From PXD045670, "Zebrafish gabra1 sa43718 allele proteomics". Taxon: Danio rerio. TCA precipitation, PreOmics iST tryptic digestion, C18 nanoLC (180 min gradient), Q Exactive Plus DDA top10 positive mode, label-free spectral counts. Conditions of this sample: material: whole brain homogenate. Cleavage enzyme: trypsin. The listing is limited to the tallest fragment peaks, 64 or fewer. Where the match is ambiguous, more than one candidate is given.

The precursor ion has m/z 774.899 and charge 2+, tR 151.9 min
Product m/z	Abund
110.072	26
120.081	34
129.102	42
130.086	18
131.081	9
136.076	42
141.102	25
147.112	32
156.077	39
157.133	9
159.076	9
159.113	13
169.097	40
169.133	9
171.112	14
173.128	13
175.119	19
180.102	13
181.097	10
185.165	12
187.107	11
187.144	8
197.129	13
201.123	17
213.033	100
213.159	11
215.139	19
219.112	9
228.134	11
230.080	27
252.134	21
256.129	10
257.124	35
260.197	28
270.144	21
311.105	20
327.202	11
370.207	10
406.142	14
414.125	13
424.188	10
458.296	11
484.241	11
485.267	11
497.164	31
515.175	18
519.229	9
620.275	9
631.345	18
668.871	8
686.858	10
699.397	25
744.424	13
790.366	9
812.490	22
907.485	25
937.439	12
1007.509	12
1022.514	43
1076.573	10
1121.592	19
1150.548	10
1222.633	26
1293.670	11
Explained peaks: 147.112 y1 +K | 260.197 y2 +L | 631.345 y6 | 744.424 y7 +L | 907.485 y8 +Y | 1022.514 y9 +D | 1121.592 y10 +V | 1222.633 y11 +T | 1293.670 y12 +A | 159.076 b2 +SA | 256.129 b3 +P | 129.102 y1-H2O | 130.086 y1-NH3 | 686.858 y13-H2O++ | 131.081 a2 | 228.134 a3 | 252.134 PAT-H2O internal | 257.124 ANA internal | 270.144 PAT internal | 370.207 LANA internal | 484.241 PATVD internal | 136.076 imm Y
Likeliest peptide: SAPATVDYLANADLK
Certainty: 99%
Modifications: none
Calculated mass: 1547.7831 Da
Explained intensity: 38%
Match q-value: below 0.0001
Measured neutral mass: 1547.783 Da